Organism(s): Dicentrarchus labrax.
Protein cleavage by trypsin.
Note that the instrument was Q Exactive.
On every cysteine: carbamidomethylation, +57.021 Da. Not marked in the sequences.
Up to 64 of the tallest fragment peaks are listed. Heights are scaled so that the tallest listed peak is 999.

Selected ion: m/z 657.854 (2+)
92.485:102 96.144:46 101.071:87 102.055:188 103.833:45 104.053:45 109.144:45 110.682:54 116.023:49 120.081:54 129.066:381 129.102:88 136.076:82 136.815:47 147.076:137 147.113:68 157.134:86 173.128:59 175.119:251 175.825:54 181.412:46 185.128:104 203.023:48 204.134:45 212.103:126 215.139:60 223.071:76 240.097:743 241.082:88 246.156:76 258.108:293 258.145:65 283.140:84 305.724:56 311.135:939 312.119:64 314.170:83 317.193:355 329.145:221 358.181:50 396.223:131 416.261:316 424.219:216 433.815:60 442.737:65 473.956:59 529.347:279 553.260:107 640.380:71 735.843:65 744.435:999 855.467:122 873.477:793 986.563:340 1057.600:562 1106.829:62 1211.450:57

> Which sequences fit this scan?
EQALESQLVAAR
Est. probability: 99%

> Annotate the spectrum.
101.071 -> imm. Q, 102.055 -> a1, 157.134 -> int AL-CO, 175.119 -> y1, 185.128 -> int AL, 240.097 -> b2-H2O, 241.082 -> b2-NH3, 246.156 -> y2, 258.108 -> b2, 311.135 -> b3-H2O, 312.119 -> b3-NH3, 314.170 -> int ALE, 317.193 -> y3, 329.145 -> b3, 416.261 -> y4, 424.219 -> b4-H2O, 529.347 -> y5, 553.260 -> b5-H2O, 640.380 -> y6-NH3, 744.435 -> y7, 855.467 -> y8-H2O, 873.477 -> y8, 986.563 -> y9, 1057.600 -> y10

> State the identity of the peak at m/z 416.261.
m/z 416.261 is identified as y4, representing the last 4 residues (VAAR), charge 1+.

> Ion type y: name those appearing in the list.
y1, y2, y3, y4, y5, y7, y8, y9 and y10.